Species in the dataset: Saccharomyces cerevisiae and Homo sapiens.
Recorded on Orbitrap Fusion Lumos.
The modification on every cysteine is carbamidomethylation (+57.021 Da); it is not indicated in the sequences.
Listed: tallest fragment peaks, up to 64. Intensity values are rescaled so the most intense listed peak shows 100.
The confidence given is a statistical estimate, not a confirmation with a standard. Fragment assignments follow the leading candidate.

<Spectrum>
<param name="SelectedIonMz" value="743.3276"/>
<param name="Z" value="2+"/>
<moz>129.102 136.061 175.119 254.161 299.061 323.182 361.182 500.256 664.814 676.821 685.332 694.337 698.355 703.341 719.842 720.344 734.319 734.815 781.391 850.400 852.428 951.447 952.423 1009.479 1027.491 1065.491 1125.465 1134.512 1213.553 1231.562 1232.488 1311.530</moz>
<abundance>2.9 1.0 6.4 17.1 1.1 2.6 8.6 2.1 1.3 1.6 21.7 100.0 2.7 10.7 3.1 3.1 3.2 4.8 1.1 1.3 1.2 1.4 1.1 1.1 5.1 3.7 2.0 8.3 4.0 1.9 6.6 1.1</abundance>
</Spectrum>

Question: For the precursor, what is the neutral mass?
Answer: Applying (m/z − 1.00728) × 2 yields 1484.641 Da.

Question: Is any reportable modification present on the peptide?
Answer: Yes, the peptide is modified: phosphorylation on S3.

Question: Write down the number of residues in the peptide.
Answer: Peptide length = 12 residues.

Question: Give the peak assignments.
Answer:
mz,ion
175.12,y1 +R
361.18,y3 +AD
703.34,y6 +NLD
850.40,y7 +F
951.45,y8 +T
1065.49,y9 +N
1232.49,y10 +S[+79.9663]
254.16,b2 +RP
1125.47,b9
1311.53,b11 +AD
1134.51,y10-H3PO4
1231.56,y11-H3PO4
323.18,b3-H3PO4
685.33,b6-H3PO4
1027.49,b9-H3PO4
1213.55,b11-H3PO4
694.34,parent-H3PO4++
734.32,parent-H2O++
734.82,parent-NH3++

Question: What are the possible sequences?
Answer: RPS[+79.9663]NTFNLDADR
Probability: 99%

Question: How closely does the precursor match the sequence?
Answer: Calc. m/z 743.3277, error -0.2 ppm.

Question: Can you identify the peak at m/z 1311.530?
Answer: mz=1311.530; ion=b11; description=the first 11 residues (RPSNTFNLDAD), charge 1+